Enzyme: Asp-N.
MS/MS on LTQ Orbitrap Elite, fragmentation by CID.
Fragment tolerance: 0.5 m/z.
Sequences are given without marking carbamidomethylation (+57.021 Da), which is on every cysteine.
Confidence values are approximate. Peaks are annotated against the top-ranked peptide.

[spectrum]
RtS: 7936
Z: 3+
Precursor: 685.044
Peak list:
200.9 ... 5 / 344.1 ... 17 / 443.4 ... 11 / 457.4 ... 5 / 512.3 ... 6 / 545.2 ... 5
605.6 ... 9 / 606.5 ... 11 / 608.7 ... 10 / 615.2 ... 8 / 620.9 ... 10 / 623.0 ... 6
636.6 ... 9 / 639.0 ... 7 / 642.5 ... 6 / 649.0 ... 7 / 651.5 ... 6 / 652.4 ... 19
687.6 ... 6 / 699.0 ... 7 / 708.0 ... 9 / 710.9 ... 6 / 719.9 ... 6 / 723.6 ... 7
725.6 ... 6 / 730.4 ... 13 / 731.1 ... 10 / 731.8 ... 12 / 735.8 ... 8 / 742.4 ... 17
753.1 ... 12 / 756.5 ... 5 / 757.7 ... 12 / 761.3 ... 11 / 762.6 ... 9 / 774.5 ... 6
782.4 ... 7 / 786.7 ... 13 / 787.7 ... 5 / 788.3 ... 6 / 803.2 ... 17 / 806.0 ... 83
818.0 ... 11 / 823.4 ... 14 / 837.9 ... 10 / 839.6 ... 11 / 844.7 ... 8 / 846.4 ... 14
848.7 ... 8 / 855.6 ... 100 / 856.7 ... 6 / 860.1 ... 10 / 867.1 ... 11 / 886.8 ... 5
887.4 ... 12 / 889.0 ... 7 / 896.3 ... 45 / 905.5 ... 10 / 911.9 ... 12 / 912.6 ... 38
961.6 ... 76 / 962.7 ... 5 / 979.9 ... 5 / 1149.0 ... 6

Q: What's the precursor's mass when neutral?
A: From (m/z − 1.00728) × 3 we get 2052.110 Da.

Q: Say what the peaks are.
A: b3 at 344.1, b4 at 443.4, b5-H2O at 512.3, y17 3+ at 608.7, b7 at 756.5, y14 2+ at 762.6, y15 2+ at 806.0, b8-H2O at 839.6, b16 2+ or y16-H2O 2+ at 846.4, y16 2+ at 855.6, b17 2+ at 896.3, y17 2+ at 911.9, b18 2+ at 961.6

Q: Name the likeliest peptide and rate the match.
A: DDLVSLITAAHKAGIWVML, 99%

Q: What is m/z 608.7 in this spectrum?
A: mz=608.7; ion=y17 3+; description=the last 17 residues (LVSLITAAHKAGIWVML), charge 3+

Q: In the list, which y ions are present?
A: y14, y15, y16 and y17.

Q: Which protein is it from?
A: Alpha-amylase 3 (aah3, Q9Y7S9), residues 120 to 138.